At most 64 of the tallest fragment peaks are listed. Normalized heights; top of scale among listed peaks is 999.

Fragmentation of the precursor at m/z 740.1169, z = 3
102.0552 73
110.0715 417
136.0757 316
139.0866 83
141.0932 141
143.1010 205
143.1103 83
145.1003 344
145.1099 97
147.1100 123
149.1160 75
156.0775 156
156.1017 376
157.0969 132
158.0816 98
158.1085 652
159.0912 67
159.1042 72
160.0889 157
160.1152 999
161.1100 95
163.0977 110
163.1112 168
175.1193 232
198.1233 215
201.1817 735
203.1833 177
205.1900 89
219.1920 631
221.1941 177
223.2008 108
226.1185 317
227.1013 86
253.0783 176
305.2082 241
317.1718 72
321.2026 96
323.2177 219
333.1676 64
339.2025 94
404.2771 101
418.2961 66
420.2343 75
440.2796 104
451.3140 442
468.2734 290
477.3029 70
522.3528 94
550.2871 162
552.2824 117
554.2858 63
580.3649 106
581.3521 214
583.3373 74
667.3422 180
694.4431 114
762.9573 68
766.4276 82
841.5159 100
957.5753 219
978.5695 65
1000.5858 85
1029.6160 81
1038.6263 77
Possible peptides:
- [iTRAQ8plex]-YIIFHIK[iTRAQ8plex]DEK[iTRAQ8plex] (prob. 99%)
Molecular formula: C84[13C]21H168N23[15N]3O25
Precursor error: -0.0 ppm
Share of listed intensity explained: 20%
Cleavages seen: 7 of 9
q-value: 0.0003
Protein match: Cofilin/actin-depolymerizing factor (C7M84_014722, A0A3R7Q305)
Protein positions: 26-35
Precursor neutral mass: 2217.329 Da
Order taken from the database: I6-D8
Labelled peaks: 451.3140 -> y1; 580.3649 -> y2; 762.9573 -> y7++; 468.2734 -> b1; 581.3521 -> b2; 694.4431 -> b3; 841.5159 -> b4; 978.5695 -> b5; 440.2796 -> a1; 102.0552 -> Imm-E; 110.0715 -> Imm-H; 136.0757 -> Imm-Y

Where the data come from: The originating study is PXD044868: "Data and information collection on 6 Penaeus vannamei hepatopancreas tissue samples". Sample from Penaeus vannamei. Sample conditions: material: hepatopancreas; treatment: white spot syndrome virus infection; time: 12 h post infection. Proteolysis was carried out with trypsin. The spectra were recorded on Q Exactive HF.